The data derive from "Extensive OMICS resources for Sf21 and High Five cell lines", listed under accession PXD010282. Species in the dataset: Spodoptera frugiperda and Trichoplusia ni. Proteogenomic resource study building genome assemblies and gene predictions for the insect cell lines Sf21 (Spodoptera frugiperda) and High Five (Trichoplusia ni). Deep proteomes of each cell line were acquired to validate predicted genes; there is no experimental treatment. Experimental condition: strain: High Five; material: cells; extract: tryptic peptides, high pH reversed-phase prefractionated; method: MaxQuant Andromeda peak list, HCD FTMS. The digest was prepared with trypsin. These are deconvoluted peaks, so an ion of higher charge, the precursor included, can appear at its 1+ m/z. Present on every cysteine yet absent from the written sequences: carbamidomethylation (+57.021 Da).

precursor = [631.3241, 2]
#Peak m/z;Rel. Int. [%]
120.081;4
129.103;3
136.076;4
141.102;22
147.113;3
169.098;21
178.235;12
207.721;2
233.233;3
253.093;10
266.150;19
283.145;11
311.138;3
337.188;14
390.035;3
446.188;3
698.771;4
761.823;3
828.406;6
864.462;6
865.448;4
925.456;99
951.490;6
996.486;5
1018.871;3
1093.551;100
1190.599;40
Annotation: 828.41 -> y8, 925.46 -> y9 +P, 996.49 -> y10 +A, 1093.55 -> y11 +P, 1190.60 -> y12 +P, 169.10 -> b2 +AP, 266.15 -> b3 +P, 337.19 -> b4 +A, 141.10 -> a2
Interpretation: APPAPPDAMAAPR
Certainty: 90%
Molecular formula: C55H88N16O16S; Share of listed intensity explained: 79%; Backbone bonds with an ion: 5 of 12; Protein match: Fibronectin type-III domain-containing protein 3a isoform X1 (LOC113501482, A0A7E5WE53); Residues: 419-431; Observed mass: 1260.634 Da